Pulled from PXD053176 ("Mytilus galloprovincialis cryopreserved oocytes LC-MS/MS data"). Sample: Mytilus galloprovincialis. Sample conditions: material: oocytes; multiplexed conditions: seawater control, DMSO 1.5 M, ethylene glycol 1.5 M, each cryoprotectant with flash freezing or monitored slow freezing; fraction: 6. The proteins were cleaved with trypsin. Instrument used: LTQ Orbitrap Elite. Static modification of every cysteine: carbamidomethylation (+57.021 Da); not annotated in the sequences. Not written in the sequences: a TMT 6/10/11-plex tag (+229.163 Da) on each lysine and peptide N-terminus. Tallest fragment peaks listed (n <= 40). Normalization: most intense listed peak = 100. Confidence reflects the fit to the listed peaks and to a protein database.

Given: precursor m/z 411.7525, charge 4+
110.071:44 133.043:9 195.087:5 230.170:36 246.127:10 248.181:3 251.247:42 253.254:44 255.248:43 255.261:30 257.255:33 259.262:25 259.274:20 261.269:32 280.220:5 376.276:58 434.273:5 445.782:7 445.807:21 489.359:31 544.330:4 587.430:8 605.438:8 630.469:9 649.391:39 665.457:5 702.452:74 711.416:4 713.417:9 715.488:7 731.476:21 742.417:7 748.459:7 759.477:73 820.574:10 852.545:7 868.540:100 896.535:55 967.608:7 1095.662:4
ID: KN[+0.9840]GHVCIK
P(correct): 0.99
Mods: deamidation on N2
Theoretical neutral mass: 1642.9797 Da
Precursor mass error: +0.7 ppm
Intensity explained: 58%
Cleavages seen: 7 of 7
Protein's organism: Mytilus galloprovincialis
Neutral mass: 1642.981 Da
Peak identities:
- 376.276: y1
- 489.359: y2
- 649.391: y3
- 748.459: y4
- 587.430: b1
- 702.452: b2
- 759.477: b3
- 896.535: b4
- 731.476: a3
- 868.540: a4
- 195.087: int. GH
- 110.071: Imm-H
- 133.043: Imm-C(cam)
- 230.170: whole tag